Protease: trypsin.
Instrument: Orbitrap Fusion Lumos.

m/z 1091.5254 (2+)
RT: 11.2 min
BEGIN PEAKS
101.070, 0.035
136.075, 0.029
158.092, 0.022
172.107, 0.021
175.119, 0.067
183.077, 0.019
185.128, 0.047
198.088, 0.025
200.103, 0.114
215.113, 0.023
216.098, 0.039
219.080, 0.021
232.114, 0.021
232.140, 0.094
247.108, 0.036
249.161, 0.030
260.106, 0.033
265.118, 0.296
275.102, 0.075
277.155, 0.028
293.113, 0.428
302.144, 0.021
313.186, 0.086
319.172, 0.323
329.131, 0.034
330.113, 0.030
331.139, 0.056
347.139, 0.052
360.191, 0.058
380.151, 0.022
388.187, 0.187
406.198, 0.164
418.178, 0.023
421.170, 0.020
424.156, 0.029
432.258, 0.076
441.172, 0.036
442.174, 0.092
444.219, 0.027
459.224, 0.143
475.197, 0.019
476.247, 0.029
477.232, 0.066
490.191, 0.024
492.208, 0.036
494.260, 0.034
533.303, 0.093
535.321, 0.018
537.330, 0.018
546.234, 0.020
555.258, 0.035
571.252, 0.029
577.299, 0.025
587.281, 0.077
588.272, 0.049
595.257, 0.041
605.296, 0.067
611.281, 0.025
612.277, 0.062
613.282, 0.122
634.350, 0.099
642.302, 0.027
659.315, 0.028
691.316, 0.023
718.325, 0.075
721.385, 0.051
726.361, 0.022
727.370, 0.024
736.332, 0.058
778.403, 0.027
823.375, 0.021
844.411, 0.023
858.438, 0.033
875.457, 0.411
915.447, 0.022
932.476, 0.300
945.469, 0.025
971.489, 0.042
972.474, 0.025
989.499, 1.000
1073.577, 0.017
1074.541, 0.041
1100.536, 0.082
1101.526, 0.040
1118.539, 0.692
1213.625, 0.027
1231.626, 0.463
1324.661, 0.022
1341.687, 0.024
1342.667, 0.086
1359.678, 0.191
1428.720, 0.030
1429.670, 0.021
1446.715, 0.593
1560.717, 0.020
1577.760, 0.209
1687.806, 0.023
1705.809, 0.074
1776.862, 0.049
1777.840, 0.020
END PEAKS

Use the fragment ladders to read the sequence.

The precursor has m/z 1091.5254 and charge 2+, which gives a neutral mass of 2181.036 Da.

y ladder from the C-terminus, baseline water + proton = 19.018:
y1 175.119: +156.101 = R
y2 232.140: +57.021 = G
y3 319.172: +87.032 = S
y4 432.258: +113.086 = L/I
y5 533.303: +101.045 = T
y6 634.350: +101.047 = T
y7 721.385: +87.035 = S
y8 778.403: +57.018 = G
y9 875.457: +97.054 = P
y10 932.476: +57.019 = G
y11 989.499: +57.023 = G
y12 1118.539: +129.040 = E
y13 1231.626: +113.087 = L/I
y14 1359.678: +128.052 = Q
y15 1446.715: +87.037 = S
y16 1577.760: +131.045 = M
y17 1705.809: +128.049 = Q
y18 1776.862: +71.053 = A
From the final y ion to the full peptide (MH+): 405.18 = an unresolved gap

b ladder from the N-terminus, baseline proton = 1.007:
b2 293.113: +292.106 = maybe E + Y; order not shown
b3 406.198: +113.085 = L/I
b4 477.232: +71.034 = A
b5 605.296: +128.064 = Q
b6 736.332: +131.036 = M
b7 823.375: +87.043 = S

The steps fix [gap 292.106]LAQMSQLEGGPGSTTLSGR, where a mass stands for residues that they leave open. Leu and Ile weigh the same, so both are written L.

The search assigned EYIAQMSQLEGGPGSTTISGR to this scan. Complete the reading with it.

EY accounts for the 292.106 gap (calc. 292.106).
Its calculated mass is 2181.037 Da, and the precursor gives 2181.036.

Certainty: 99%
Labelled peaks: y11 at 989.499; y12 at 1118.539; y15 at 1446.715; y13 at 1231.626; b2 at 293.113; y9 at 875.457; y3 at 319.172; y10 at 932.476; a2 at 265.118; y16 at 1577.760; y14 at 1359.678; b3-H2O at 388.187; b3 at 406.198; b4-H2O at 459.224; internal-AQ at 200.103; y6 at 634.350; y2 at 232.140; y5 at 533.303; y14-NH3 at 1342.667; internal-IAQ at 313.186; y12-H2O at 1100.536; b5-H2O at 587.281; y4 at 432.258; b6-H2O at 718.325; b2-H2O at 275.102; y17 at 1705.809; b5 at 605.296; y1 at 175.119; b4 at 477.232; b6 at 736.332; internal-QMS at 347.139; y7 at 721.385; b5-NH3 at 588.272; y18 at 1776.862; internal-IA at 185.128; y11-H2O at 971.489; y12-NH3 at 1101.526; internal-SQ at 216.098; immonium Q at 101.070; internal-QM at 260.106; y9-NH3 at 858.438; y15-H2O at 1428.720; internal-YI-CO at 249.161; immonium Y at 136.075; internal-YIAQ at 476.247; internal-YI at 277.155; y8 at 778.403; y13-H2O at 1213.625; y11-NH3 at 972.474; a5 at 577.299; internal-SQ-H2O at 198.088; y19^2+ at 945.469; y14-H2O at 1341.687; y17-H2O at 1687.806; internal-AQMS at 418.178; y2-NH3 at 215.113; y17-H2O^2+ at 844.411; y10-NH3 at 915.447; y1-NH3 at 158.092; b7 at 823.375; y15-NH3 at 1429.670; internal-AQ-CO at 172.107; y3-NH3 at 302.144; internal-MS at 219.080; y16-NH3 at 1560.717; internal-QMSQ at 475.197